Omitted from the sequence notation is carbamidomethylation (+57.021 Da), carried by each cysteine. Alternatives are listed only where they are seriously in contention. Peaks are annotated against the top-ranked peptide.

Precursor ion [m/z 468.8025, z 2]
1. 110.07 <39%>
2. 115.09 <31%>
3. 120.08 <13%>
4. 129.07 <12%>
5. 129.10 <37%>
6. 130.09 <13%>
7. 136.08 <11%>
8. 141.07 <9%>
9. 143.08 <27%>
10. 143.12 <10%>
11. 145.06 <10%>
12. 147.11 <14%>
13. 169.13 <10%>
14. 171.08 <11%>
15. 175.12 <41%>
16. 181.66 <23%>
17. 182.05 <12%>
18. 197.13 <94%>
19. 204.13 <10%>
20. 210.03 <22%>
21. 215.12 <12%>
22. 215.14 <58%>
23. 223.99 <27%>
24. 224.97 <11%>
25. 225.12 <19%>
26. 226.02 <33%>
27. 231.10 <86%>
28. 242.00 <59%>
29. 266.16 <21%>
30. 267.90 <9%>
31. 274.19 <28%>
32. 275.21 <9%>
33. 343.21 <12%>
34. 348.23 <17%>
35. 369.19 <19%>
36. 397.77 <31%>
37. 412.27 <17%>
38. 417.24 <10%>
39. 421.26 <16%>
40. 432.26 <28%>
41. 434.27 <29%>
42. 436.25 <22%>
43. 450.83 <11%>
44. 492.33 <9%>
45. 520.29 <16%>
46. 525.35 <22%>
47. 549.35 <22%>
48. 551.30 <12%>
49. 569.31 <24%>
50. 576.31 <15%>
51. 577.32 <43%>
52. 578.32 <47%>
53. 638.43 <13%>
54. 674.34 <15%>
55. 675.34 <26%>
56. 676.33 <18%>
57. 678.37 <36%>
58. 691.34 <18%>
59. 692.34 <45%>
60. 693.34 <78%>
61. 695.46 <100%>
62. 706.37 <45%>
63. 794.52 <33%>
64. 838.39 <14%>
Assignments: y1 +K at 147.11 | y2 +K at 275.21 | y3 +H at 412.27 | y4 +L at 525.35 | y5 +I at 638.43 | y6 +G at 695.46 | y6²⁺ at 348.23 | y7 +V at 794.52 | y7²⁺ at 397.77 | b2 +AA at 143.08 | y1-H2O at 129.10 | y1-NH3 at 130.09 | a2 at 115.09 | int GILH at 421.26 | int ILHK at 492.33 | imm H at 110.07
Peptide: AAVGILHKK
Certainty: 0.99
Modifications: none | Calculated monoisotopic mass: 935.5916 Da | Mass error: -1.3 ppm | Intensity explained: 25% | Bond coverage: 7 of 8 | Protein: Biotin-dependent acetyl-/propionyl-coenzyme A carboxylase beta6 subunit (accD6, P9WQH5) | Protein positions: 396-404 | Protein's organism: Mycobacterium tuberculosis | Precursor neutral mass: 935.590 Da | Residues whose order the peaks leave open: none

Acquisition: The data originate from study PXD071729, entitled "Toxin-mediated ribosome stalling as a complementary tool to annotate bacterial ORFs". The biological source of the sample is Mycobacterium tuberculosis H37Rv. The protein sample was treated with trypsin for digestion. Measurements were performed with Orbitrap Eclipse as the instrument.